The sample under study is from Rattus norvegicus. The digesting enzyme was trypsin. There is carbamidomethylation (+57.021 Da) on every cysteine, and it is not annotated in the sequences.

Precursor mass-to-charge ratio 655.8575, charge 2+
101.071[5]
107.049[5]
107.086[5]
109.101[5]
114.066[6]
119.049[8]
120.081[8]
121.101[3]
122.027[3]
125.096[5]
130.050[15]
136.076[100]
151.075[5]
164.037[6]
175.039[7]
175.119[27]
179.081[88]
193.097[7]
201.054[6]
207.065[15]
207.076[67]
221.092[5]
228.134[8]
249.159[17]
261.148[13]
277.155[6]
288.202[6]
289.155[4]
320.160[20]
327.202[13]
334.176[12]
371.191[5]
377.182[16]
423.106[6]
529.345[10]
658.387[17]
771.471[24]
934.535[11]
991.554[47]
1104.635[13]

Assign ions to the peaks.
175.119 is y1, 288.202 is y2, 529.345 is y4, 658.387 is y5, 771.471 is y6, 934.535 is y7, 991.554 is y8, 1104.635 is y9, 207.076 is b1, 320.160 is b2, 377.182 is b3, 179.081 is a1, 193.097 is int(GY-28), 221.092 is int(GY), 249.159 is int(YL-28), 277.155 is int(YL), 334.176 is int(LGY), 371.191 is int(LEQ), 101.071 is immonium Q, 136.076 is immonium Y

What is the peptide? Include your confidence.
[Carbamyl]-YLGYLEQLLR - 0.85

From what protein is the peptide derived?
Alpha-S1-casein (CSN1S1, P02662, Bos taurus), residues 106 to 115.

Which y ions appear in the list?
y1, y2, y4, y5, y6, y7, y8 and y9.

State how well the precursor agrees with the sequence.
Calculated m/z: 655.8588; error: -2.0 ppm.

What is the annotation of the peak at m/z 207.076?
m/z 207.076 is b1: the first residue (Y), charge 1+.